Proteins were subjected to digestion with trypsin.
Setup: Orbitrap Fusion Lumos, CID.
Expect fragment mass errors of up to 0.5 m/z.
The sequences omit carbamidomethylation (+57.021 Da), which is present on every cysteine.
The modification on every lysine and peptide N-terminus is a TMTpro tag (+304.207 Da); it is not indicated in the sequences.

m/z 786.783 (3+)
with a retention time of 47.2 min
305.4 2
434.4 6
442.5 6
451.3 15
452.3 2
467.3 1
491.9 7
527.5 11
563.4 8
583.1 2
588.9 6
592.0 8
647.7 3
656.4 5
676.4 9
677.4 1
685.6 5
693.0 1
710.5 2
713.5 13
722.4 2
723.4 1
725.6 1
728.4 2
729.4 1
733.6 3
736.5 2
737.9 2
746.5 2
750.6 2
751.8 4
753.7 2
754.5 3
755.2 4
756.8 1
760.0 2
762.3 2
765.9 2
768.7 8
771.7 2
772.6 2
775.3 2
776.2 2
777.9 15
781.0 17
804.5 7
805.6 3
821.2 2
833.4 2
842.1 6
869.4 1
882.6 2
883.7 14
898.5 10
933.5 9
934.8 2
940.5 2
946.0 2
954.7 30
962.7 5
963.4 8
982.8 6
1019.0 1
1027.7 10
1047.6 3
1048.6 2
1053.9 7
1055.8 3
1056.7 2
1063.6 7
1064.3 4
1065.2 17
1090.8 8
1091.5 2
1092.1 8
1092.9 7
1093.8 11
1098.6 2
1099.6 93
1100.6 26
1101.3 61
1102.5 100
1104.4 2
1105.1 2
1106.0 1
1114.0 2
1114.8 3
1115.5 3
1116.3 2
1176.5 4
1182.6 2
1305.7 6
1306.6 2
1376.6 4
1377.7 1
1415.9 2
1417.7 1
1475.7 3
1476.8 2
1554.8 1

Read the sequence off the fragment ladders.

Precursor m/z = 786.783, charge = 3+, neutral mass = 2357.327 Da.

Reading from the C-terminal end, the y series starts at water plus a proton (19.018):
y1 451.3: +432.3 = K(+304.21)
y2 883.7: +432.4 = K(+304.21)
y3 982.8: +99.1 = V
y4 1053.9: +71.1 = A
From the final y ion to the full peptide (MH+): 1304.4 = residues left unassigned

b series read N-terminus first; origin at a proton (1.007):
b2 563.4: +562.4 = maybe E + E, after taking off the terminal +304.21
b3 676.4: +113.0 = L/I
b4 804.5: +128.1 = Q
b5 933.5: +129.0 = E
b6 1047.6: +114.1 = N
b7 1176.5: +128.9 = E
b8 1305.7: +129.2 = E
b9 1376.6: +70.9 = A
b10 1475.7: +99.1 = V
Subtracting water and the last b ion from MH+: 864.6 = maybe K(+304.21) + K(+304.21)

So far the sequence reads [562.4 Da]LQENEEAVKK, with masses in place of the unread parts. Read L as L or I.

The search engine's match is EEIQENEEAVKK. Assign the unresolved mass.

[+304.2071]-EE accounts for the 562.4 gap (calc. 562.292).
Whole peptide: calculated 2357.326 Da, measured 2357.327.

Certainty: 0.99
Assignments:
442.5: y2++
451.3: y1
452.3: y1 isotope
491.9: y3++
527.5: y4++
563.4: b2
588.9: b7++
592.0: y5++
656.4: y6++
676.4: b3
677.4: b3 isotope
713.5: y7++
777.9: y8++
781.0: p-H2O+++
804.5: b4
805.6: b4 isotope
842.1: y9++
883.7: y2
898.5: y10++
933.5: b5
954.7: b11++
963.4: y11++
982.8: y3
1047.6: b6
1048.6: b6 isotope
1053.9: y4
1176.5: b7
1305.7: b8
1306.6: b8 isotope
1376.6: b9
1377.7: b9 isotope
1475.7: b10
1476.8: b10 isotope